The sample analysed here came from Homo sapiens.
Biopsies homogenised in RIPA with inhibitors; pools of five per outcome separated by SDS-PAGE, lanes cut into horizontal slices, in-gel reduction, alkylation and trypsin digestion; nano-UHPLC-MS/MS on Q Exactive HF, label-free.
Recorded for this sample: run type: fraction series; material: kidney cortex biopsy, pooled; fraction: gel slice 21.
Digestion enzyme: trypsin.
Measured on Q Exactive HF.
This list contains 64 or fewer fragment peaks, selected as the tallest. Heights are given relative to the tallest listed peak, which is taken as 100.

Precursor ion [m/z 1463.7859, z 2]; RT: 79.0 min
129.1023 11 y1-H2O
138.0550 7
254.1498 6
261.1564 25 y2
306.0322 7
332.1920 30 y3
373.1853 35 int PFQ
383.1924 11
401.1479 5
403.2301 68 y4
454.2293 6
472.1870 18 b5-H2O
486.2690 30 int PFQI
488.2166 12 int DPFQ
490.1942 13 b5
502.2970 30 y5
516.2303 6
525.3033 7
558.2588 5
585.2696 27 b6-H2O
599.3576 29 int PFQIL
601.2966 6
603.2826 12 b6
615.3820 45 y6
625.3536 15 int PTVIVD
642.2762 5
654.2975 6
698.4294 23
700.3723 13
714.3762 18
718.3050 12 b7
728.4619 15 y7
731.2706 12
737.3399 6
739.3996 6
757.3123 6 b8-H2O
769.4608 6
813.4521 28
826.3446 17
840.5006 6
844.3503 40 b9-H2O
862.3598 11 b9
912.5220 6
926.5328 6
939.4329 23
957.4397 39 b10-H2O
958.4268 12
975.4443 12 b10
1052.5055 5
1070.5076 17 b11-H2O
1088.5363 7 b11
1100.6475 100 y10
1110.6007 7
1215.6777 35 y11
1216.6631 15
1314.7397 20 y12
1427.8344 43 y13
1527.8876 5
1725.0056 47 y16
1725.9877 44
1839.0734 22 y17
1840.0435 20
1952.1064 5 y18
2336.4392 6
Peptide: AMEGTIDGSLINPTVIVDPFQILVAANK
Assignment confidence: 99%
Mods: none | Elemental formula: C131H216N32O41S | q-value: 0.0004 | Source protein: EKC/KEOPS complex subunit TPRKB (TPRKB, Q9Y3C4) | Position in protein: 33-60 | Neutral mass: 2925.557 Da